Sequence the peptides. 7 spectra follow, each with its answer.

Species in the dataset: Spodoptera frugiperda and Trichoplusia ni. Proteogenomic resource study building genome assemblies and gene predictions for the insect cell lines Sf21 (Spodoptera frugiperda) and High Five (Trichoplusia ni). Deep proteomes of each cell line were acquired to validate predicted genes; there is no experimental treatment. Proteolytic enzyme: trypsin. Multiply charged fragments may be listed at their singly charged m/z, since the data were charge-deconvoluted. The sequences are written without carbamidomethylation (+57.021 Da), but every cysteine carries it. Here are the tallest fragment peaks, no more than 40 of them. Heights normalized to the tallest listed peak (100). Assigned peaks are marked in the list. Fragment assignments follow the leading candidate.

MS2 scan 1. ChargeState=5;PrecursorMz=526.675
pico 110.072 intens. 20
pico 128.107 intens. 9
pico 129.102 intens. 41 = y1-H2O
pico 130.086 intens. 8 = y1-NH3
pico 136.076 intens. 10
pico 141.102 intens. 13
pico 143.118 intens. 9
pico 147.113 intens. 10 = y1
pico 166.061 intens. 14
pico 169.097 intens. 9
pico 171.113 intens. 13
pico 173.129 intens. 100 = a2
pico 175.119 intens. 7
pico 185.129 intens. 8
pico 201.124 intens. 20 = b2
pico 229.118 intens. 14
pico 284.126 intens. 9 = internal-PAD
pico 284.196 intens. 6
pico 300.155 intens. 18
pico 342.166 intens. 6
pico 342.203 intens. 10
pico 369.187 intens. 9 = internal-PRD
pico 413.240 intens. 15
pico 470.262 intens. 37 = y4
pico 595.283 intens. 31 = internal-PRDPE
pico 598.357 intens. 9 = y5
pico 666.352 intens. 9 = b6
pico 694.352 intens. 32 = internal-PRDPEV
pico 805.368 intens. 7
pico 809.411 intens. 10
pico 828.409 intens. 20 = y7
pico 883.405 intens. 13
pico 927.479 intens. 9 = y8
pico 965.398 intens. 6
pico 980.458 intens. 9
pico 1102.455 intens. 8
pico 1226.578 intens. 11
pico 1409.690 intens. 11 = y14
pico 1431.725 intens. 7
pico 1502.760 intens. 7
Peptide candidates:
1. TVPRDPEVPTKPADGAAVDDKPPEK | 90%
Intensity explained: 58%
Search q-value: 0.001
Measured neutral mass: 2628.339 Da

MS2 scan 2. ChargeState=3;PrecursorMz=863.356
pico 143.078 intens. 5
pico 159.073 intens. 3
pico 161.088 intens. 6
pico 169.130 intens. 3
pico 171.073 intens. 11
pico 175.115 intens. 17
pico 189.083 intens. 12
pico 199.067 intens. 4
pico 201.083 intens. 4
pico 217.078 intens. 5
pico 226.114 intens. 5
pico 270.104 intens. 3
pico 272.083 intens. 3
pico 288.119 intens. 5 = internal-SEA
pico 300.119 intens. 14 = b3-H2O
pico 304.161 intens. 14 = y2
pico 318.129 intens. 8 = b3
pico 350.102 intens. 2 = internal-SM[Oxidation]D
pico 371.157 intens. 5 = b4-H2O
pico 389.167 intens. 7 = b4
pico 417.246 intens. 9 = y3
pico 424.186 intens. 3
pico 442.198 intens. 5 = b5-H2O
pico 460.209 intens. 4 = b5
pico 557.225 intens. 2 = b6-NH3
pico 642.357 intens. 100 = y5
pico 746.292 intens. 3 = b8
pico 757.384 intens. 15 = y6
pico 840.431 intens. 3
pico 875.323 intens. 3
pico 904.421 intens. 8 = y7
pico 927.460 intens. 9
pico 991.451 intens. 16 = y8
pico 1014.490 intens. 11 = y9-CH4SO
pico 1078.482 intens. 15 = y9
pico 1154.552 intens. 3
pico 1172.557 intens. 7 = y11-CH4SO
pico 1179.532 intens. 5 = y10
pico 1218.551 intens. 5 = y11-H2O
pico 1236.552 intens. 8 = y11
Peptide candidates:
1. TSEAANGDESSDSTGTSSM[Oxidation]DPQLER | 99%
Intensity explained: 73%
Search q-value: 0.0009
Protein: Dynamin (LOC118263130, A0A9R0CVM6)
Measured neutral mass: 2587.046 Da

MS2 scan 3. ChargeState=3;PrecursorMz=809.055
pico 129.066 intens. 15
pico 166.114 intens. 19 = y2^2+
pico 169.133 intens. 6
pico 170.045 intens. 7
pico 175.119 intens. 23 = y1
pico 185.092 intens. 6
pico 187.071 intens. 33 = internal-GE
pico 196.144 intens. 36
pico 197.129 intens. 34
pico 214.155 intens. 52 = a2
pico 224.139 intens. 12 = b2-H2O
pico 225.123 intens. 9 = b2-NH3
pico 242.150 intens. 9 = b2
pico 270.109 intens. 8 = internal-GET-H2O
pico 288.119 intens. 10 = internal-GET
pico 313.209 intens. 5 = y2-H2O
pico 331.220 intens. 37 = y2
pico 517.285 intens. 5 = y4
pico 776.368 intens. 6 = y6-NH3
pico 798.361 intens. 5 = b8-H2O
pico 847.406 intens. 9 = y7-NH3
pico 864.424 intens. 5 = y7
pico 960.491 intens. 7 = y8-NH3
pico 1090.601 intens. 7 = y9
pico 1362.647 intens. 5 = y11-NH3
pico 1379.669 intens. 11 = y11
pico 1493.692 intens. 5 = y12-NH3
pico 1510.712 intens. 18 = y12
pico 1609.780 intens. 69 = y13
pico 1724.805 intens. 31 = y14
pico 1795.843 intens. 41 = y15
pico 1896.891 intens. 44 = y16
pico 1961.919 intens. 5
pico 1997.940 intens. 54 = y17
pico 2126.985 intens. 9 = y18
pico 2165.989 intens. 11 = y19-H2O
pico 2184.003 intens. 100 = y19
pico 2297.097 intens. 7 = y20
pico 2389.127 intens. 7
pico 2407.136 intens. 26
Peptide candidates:
1. QIGETTADVMCEILAFEADRR | 99%
Intensity explained: 82%
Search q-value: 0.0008
Protein: V-type proton ATPase subunit (LOC118273199, A0A2H1VEI1)
Measured neutral mass: 2424.143 Da

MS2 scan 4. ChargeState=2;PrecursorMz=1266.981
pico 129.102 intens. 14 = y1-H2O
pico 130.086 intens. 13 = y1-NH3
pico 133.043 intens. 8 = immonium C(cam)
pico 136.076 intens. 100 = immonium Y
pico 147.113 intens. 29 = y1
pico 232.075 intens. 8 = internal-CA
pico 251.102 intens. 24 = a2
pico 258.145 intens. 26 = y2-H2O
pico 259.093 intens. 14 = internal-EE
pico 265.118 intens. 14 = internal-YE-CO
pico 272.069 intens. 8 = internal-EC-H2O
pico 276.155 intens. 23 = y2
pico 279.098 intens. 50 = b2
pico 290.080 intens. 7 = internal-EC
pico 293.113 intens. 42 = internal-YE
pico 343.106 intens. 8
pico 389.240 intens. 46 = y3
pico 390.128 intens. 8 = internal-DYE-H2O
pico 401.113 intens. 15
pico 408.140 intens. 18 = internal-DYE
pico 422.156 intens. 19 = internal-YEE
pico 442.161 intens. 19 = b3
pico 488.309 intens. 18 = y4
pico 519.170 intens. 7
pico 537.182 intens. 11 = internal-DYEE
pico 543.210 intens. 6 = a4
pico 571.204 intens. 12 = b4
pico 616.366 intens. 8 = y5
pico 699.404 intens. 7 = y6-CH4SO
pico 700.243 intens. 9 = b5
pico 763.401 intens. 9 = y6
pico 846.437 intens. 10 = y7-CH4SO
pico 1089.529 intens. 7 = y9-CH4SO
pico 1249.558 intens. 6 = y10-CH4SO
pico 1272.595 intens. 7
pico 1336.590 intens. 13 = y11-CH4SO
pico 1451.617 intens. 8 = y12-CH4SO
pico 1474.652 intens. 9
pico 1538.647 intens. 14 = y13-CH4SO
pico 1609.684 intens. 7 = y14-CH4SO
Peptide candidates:
1. YDYEECASDSCNEM[Oxidation]M[Oxidation]QVLEK | 99%
Intensity explained: 93%
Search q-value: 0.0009
Measured neutral mass: 2531.947 Da

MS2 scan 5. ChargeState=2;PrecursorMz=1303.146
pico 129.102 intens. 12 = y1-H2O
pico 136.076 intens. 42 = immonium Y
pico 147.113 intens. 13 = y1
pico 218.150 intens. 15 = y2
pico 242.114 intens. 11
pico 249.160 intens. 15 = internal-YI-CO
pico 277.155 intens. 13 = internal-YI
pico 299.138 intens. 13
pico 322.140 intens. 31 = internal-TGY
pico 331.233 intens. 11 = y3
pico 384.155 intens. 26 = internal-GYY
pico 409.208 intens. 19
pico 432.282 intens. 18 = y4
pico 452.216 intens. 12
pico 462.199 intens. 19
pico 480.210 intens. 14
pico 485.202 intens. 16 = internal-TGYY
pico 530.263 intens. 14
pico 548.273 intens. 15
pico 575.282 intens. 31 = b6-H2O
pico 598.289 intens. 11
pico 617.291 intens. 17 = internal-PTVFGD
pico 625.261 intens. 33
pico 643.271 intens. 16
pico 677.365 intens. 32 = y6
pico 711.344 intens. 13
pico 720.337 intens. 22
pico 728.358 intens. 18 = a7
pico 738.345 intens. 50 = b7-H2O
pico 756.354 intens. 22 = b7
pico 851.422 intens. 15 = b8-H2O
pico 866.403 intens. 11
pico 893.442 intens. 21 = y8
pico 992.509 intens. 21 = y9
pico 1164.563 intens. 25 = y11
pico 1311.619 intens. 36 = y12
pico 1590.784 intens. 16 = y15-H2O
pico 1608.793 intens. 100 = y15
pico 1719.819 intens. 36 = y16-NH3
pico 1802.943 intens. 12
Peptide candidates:
1. IGTTGYYIQPTVFGDVTDNMTIAK | 90%
Intensity explained: 73%
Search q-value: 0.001
Measured neutral mass: 2604.277 Da

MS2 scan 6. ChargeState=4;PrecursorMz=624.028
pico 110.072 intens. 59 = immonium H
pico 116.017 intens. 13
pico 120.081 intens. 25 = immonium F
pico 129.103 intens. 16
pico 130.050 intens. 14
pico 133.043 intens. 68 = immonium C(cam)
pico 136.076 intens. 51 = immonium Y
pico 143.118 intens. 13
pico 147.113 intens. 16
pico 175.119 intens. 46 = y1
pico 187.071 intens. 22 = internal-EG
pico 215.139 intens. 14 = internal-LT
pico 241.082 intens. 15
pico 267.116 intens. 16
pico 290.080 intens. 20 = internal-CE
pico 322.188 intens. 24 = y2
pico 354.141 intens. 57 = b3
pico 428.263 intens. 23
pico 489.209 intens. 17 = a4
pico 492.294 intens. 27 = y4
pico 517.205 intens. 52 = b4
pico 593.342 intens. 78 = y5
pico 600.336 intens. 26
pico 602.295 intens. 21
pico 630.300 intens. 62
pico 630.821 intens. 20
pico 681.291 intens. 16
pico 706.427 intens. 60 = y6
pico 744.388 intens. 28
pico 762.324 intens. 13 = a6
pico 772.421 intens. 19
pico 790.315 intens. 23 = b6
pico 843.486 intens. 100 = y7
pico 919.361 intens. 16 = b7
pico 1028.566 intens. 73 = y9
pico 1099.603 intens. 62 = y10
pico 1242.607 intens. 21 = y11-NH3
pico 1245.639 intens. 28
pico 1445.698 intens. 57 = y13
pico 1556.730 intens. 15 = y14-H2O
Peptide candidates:
1. TDHYLCEEGECAGQHLTAVFR | 99%
Intensity explained: 74%
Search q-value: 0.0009
Measured neutral mass: 2492.083 Da

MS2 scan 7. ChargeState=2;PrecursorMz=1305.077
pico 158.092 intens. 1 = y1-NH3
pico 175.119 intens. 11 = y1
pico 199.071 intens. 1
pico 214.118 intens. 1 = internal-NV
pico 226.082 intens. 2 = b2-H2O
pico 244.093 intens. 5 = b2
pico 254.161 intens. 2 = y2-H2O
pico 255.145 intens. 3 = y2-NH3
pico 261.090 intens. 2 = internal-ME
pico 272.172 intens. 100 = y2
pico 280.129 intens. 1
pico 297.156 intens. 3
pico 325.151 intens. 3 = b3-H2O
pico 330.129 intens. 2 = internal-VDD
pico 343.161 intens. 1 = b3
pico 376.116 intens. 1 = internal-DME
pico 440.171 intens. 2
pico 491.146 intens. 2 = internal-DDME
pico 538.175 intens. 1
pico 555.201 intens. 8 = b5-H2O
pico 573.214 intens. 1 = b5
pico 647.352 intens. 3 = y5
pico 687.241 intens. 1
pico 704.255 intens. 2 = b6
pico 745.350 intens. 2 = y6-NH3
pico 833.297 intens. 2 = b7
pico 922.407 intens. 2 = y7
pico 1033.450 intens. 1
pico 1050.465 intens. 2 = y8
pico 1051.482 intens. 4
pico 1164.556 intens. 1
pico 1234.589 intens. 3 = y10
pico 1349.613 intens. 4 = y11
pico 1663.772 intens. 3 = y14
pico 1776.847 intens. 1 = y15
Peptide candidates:
1. ENVDDMELTNVDAIQCDFLDPR | 99%
Intensity explained: 91%
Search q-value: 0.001
Protein: rRNA N6-adenosine-methyltransferase METTL5 (LOC118266816, A0A9R0E526)
Measured neutral mass: 2608.139 Da